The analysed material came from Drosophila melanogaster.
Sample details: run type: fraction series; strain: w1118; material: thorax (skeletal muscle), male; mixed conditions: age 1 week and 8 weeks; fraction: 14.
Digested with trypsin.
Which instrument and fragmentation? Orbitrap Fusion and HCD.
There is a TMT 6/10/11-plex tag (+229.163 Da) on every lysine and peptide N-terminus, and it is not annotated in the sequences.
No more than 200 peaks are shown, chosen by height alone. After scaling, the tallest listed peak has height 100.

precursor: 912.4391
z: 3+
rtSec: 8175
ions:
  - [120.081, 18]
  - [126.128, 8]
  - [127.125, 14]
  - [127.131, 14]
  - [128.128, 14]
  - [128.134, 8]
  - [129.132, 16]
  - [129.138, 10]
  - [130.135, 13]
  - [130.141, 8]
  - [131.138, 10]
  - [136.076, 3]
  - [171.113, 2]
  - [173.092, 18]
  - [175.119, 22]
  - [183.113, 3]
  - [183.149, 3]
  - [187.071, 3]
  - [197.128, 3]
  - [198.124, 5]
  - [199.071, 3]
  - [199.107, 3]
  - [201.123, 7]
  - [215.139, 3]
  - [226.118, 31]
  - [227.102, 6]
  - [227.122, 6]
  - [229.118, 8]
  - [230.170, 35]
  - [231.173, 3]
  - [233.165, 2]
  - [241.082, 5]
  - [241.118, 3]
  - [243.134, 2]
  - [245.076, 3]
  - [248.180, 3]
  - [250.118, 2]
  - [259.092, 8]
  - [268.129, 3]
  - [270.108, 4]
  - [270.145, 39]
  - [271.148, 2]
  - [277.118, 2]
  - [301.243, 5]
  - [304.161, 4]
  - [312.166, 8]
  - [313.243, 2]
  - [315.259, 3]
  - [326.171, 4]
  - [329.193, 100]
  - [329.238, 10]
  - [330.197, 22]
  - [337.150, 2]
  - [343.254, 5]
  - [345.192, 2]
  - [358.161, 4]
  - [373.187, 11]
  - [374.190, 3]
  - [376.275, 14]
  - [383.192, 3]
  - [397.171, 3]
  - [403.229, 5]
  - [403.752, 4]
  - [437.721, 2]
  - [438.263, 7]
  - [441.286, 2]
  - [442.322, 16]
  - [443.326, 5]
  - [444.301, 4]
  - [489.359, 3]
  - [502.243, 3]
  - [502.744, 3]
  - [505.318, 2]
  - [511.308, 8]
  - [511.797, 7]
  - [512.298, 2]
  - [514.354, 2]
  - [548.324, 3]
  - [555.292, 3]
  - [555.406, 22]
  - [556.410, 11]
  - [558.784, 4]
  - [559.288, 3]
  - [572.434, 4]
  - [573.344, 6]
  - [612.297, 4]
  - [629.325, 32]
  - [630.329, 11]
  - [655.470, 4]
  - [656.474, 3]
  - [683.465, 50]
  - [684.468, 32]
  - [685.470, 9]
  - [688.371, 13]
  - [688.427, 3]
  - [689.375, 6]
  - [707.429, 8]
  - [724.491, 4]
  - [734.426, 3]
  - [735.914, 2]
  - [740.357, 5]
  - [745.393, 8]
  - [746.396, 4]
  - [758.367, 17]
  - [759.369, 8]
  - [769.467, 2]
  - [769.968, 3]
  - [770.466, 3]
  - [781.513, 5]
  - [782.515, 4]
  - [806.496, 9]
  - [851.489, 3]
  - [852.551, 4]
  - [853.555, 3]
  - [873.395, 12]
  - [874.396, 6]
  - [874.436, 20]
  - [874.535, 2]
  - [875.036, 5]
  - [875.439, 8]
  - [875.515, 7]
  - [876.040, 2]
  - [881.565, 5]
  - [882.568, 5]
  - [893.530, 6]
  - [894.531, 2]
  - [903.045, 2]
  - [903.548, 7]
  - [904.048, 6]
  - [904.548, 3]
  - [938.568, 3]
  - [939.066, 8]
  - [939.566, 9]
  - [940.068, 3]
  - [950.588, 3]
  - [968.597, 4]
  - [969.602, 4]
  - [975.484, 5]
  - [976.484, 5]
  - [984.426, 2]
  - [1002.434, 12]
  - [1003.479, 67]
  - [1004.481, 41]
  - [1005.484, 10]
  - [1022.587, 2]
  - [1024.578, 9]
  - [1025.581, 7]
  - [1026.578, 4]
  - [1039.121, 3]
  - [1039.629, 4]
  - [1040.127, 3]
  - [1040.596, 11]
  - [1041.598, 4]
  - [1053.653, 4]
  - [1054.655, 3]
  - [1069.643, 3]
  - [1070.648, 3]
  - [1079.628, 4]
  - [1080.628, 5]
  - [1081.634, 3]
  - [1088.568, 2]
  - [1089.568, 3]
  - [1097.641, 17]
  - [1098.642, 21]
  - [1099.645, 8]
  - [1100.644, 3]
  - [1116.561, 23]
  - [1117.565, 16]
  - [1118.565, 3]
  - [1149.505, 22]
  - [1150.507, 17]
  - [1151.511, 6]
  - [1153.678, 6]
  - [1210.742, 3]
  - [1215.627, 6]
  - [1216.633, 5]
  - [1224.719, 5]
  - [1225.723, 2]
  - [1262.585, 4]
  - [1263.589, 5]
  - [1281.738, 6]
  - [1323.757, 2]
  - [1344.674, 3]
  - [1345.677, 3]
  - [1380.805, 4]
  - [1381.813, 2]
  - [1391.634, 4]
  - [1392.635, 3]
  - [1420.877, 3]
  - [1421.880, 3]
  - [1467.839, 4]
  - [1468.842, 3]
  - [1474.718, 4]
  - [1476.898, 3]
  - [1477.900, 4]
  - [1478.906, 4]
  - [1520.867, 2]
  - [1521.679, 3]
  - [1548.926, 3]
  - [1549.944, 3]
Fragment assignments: [(1003.479, "b7"), (1004.481, "b7+i"), (230.170, "whole tag"), (629.325, "y5"), (1116.561, "b8"), (1149.505, "y9"), (175.119, "y1"), (874.436, "b6"), (120.081, "immonium F"), (1150.507, "y9+i"), (758.367, "y6"), (1117.565, "b8+i"), (129.132, "reporter ion"), (128.128, "reporter ion"), (127.131, "reporter ion"), (127.125, "reporter ion"), (688.371, "b4"), (130.135, "reporter ion"), (1002.434, "y8"), (873.395, "y7"), (630.329, "y5+i"), (1005.484, "b7+2i"), (131.138, "reporter ion"), (129.138, "reporter ion"), (128.134, "reporter ion"), (745.393, "b5"), (130.141, "reporter ion"), (126.128, "reporter ion"), (759.369, "y6+i"), (875.439, "b6+i"), (1215.627, "b9"), (1151.511, "y9+2i"), (689.375, "b4+i"), (573.344, "b3"), (874.396, "y7+i"), (1216.633, "b9+i"), (343.254, "b1"), (403.229, "y3"), (1263.589, "y10+i"), (740.357, "y6-H2O"), (975.484, "a7"), (976.484, "a7+i"), (1391.634, "y11"), (1262.585, "y10"), (326.171, "internal PEV"), (358.161, "internal VEE"), (612.297, "y5-NH3"), (746.396, "b5+i"), (444.301, "b2"), (304.161, "y2"), (1118.565, "b8+2i"), (231.173, "whole tag+i"), (315.259, "a1"), (1392.635, "y11+i"), (1344.674, "b10"), (1345.677, "b10+i"), (1089.568, "a8+i"), (1088.568, "a8"), (984.426, "y8-H2O")]
Best match: ITEDGEEIVEEIFEDEPEVER (confident)
Modifications: only the fixed ones
Formula: C115[13C]4H184N25[15N]O47
Monoisotopic mass: 2734.2912 Da
Error: +1.6 ppm
Share of listed intensity explained: 41%
Bond coverage: 19 of 20
Order not shown by the fragments: P17-E18